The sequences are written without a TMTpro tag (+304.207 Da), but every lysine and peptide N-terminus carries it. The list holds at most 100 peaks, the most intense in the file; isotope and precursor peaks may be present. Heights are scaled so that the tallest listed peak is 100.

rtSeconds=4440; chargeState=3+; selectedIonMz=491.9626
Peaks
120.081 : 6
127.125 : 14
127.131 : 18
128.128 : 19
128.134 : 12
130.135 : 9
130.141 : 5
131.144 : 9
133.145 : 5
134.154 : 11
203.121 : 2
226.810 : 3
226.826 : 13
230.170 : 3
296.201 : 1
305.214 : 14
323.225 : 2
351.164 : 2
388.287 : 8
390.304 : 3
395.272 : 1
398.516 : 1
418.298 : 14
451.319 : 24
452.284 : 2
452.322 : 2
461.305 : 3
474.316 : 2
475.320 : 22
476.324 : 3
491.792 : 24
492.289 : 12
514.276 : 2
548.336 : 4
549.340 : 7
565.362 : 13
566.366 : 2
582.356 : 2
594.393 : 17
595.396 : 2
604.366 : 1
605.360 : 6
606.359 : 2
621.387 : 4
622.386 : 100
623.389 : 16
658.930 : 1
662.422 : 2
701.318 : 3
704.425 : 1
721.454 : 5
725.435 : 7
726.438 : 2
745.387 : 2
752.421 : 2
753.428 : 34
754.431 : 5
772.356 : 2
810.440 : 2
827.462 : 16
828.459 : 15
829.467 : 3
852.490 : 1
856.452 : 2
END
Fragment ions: 451.32 y1 +K, 565.36 y2 +N, 721.45 y4 +VG, 418.30 b1 +I, 475.32 b2 +G, 622.39 b3 +F, 753.43 b4 +M, 852.49 b5 +V, 548.34 y2-NH3, 605.36 y3-NH3, 704.43 y4-NH3, 390.30 a1, 594.39 a3, 725.44 a4, 120.08 imm(F), 305.21 whole tag, 127.13 reporter, 127.13 reporter, 128.13 reporter, 128.13 reporter, 130.14 reporter, 130.14 reporter, 131.14 reporter, 133.15 reporter, 134.15 reporter, 452.32 y1 isotope, 476.32 b2 isotope, 566.37 y2 isotope, 595.40 a3 isotope, 606.36 y3-NH3 isotope, 623.39 b3 isotope, 726.44 a4 isotope, 754.43 b4 isotope
Proposed sequence: IGFMVGNK
Probability correct: 99%
Modified residues: only the fixed ones; Error: -0.7 ppm; Intensity explained: 74%; Backbone bonds with an ion: 7 of 7; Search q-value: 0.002; Neutral mass: 1472.866 Da; Order not fixed by the main ion series: none

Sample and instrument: The enzyme used for digestion was trypsin. The spectra were recorded on Orbitrap Fusion Lumos.